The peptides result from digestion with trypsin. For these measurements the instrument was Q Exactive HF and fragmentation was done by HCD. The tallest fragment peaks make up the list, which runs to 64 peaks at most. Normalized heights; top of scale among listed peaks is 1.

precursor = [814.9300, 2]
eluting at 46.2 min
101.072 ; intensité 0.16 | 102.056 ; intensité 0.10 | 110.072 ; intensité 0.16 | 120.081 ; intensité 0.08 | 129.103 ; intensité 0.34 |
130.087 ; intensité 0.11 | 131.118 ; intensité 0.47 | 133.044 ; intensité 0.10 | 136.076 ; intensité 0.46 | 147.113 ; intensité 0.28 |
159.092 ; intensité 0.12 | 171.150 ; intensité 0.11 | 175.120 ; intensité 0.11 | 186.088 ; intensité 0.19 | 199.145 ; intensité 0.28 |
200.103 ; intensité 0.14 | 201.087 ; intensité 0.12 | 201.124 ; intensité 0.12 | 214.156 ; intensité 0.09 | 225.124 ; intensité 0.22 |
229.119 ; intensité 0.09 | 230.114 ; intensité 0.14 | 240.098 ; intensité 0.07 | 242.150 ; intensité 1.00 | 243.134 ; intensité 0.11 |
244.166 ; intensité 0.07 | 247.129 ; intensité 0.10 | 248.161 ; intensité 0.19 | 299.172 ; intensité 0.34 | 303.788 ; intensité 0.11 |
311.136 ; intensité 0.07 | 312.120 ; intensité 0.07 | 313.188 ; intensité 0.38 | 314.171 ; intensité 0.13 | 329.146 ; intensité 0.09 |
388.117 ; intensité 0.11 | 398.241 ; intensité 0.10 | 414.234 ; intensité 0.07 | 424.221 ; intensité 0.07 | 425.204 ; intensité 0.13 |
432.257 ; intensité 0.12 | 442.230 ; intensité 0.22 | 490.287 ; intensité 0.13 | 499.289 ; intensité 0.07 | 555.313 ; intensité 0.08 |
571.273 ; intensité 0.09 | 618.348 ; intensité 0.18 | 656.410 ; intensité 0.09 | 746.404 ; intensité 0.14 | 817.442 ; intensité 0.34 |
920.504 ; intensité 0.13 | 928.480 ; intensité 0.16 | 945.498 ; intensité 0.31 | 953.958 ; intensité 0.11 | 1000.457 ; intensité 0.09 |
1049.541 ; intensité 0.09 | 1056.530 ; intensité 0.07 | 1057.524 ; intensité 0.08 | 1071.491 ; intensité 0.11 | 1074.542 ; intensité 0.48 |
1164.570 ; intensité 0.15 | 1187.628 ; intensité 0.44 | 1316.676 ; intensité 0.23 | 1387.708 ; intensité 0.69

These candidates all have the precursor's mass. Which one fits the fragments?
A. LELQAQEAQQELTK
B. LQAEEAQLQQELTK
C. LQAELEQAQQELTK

C: LQAELEQAQQELTK.

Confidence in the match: 99%
Identified fragments: 101.072 immonium Q; 102.056 immonium E; 129.103 y1-H2O; 130.087 y1-NH3; 147.113 y1; 200.103 QA internal; 201.087 AE internal; 214.156 a2; 225.124 b2-NH3; 242.150 b2; 243.134 EL internal; 248.161 y2; 311.136 QAE-H2O internal; 313.188 b3; 314.171 AEL internal; 329.146 QAE internal; 414.234 a4; 424.221 b4-H2O; 425.204 b4-NH3; 442.230 b4; 490.287 y4; 555.313 b5; 618.348 y5; 746.404 y6; 817.442 y7; 928.480 y8-NH3; 945.498 y8; 1056.530 y9-H2O; 1057.524 y9-NH3; 1074.542 y9; 1187.628 y10; 1316.676 y11; 1387.708 y12